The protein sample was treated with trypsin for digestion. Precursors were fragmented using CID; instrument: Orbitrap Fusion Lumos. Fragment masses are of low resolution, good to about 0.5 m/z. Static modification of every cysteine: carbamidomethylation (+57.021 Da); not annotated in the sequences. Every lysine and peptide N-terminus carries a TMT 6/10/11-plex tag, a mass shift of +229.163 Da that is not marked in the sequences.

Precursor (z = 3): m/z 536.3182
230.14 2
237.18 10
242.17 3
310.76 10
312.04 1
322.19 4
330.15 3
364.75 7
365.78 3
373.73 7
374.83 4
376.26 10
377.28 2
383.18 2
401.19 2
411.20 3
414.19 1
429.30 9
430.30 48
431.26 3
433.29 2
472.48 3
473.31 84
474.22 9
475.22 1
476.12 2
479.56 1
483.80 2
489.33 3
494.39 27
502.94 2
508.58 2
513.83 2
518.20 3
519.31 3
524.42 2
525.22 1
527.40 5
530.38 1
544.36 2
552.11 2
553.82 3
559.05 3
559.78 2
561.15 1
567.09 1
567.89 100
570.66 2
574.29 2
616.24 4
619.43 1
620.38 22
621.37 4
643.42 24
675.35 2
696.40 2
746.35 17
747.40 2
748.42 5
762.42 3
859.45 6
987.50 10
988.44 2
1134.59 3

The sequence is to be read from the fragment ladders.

The precursor is at m/z 536.3182, its charge is 3+, and its neutral mass is 1605.933 Da.

The y series goes from the C-terminus, and its starting value is water plus a proton (19.018):
y1 376.26: +357.24 = K(+229.16)
y2 473.31: +97.05 = P
y3 620.38: +147.07 = F
y4 748.42: +128.04 = Q
Intact peptide (MH+) less the final y ion: 858.52 = a gap (residues unknown)

Beginning at a proton (1.007), read the b ions from the N-terminus:
b? 574.29: +573.28 = a gap (residues unknown)
b? 675.35: +101.06 = T
b? 746.35: +71.00 = A
b? 859.45: +113.10 = L/I
b? 987.50: +128.05 = Q
b? 1134.59: +147.09 = F
Gap from the last b ion to MH+ - H2O: 454.34 = a gap that could be K(+229.16) + P

Together the steps give {573.28}TALQFPK, with each open stretch written as its mass. L is written for L/I.

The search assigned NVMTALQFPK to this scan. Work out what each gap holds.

Gap 573.28 -> (tmt)-NVM (573.315)
Peptide mass: 1605.932 Da (calculated).

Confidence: confident, 99%
Matched peaks: y2++ 237.18; y3++ 310.76; b5-H2O++ 364.75; b5++ 373.73; y1 376.26; y1 M+1 377.28; b6++ 430.30; y2 473.31; y2 M+1 474.22; b7++ 494.39; b8++ 567.89; b3 574.29; b9++ 616.24; y3 620.38; y3 M+1 621.37; b4 675.35; b5 746.35; b5 M+1 747.40; y4 748.42; b6 859.45; b7 987.50; b7 M+1 988.44; b8 1134.59